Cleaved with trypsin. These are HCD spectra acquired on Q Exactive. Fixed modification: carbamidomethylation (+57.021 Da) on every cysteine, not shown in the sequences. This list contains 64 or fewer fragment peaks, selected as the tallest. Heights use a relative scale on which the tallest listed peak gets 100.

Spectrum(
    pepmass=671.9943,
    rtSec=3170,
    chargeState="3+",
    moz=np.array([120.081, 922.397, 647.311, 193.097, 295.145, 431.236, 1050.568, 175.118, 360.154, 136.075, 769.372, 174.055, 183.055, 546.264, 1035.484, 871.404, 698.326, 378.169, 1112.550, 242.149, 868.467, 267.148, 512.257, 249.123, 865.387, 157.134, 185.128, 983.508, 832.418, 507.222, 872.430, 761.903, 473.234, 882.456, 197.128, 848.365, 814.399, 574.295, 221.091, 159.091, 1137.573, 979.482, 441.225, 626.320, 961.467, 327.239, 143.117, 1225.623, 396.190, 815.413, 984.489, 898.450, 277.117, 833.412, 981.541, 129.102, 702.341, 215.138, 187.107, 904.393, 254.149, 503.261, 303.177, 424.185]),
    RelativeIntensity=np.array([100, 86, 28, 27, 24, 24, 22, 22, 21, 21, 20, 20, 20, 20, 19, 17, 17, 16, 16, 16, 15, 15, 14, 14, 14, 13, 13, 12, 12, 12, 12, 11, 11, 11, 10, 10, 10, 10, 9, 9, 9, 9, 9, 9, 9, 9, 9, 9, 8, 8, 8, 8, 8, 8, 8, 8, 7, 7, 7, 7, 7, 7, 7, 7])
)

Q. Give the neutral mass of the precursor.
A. Mass (neutral) 2012.961 Da, computed as (m/z − 1.00728) × 3.

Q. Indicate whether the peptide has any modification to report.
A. Yes. On the peptide: dioxidation on W13.

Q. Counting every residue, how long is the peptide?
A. Peptide length = 18 residues.

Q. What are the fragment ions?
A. 120.08 is immonium F, 157.13 is a2, 159.09 is immonium W, 175.12 is y1, 185.13 is b2, 242.15 is b3, 249.12 is internal EF-CO, 277.12 is internal EF, 303.18 is y2, 424.19 is y6-H2O++, 431.24 is y3, 546.26 is y4, 647.31 is y5, 814.40 is b9-H2O, 832.42 is b9, 865.39 is y6, 904.39 is y7-H2O, 922.40 is y7, 961.47 is b10-H2O, 979.48 is b10, 1035.48 is y8

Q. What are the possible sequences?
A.
  LAGIGGFSEFLGW[+31.9898]TDQQR (prob. 0.90)

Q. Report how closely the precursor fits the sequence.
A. Since the calculated m/z is 671.9937, the error works out to +0.9 ppm.